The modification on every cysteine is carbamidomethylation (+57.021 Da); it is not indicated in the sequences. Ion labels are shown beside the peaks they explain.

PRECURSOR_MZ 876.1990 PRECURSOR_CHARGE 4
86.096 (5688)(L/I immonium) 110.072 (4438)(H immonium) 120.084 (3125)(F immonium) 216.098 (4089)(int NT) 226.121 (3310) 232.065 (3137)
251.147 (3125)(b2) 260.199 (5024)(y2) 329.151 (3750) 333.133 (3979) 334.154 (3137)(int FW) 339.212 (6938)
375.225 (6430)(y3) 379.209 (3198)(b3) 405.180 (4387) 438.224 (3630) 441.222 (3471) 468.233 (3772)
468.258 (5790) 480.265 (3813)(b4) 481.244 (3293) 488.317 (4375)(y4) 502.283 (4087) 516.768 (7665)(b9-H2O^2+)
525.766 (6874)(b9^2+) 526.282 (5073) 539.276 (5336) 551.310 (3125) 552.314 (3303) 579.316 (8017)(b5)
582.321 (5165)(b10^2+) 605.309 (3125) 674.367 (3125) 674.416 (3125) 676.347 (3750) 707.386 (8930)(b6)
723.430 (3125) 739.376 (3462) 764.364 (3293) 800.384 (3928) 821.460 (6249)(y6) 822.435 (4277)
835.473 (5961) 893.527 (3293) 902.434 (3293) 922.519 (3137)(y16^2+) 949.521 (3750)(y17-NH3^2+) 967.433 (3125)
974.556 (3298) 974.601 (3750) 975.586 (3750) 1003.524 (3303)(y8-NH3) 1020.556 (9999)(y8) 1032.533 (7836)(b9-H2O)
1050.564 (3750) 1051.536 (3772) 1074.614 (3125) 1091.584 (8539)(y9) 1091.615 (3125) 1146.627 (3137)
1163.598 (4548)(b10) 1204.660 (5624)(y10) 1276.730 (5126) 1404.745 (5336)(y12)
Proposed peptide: HLQTVQQNTIYTCATPLQEALAQAFWIDIK
Reliability: 99%
Formula: C158H245N41O47S | Theoretical neutral mass: 3500.7762 Da | Intensity explained: 49% | Cleavages seen: 16 of 29 | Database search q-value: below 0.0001 | Taxon: Homo sapiens | Order not shown by the fragments: H1-L2, Q7-T9, Y11-A14, T15-Q18, E19-A20, Q23-A24, F25-W26, I29-K30

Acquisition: The sample analysed here came from Homo sapiens. Recorded for this sample: material: induced pluripotent stem cells; strain: 32R1-P32. enzyme=trypsin. Mass spectrometer used: TripleTOF 5600.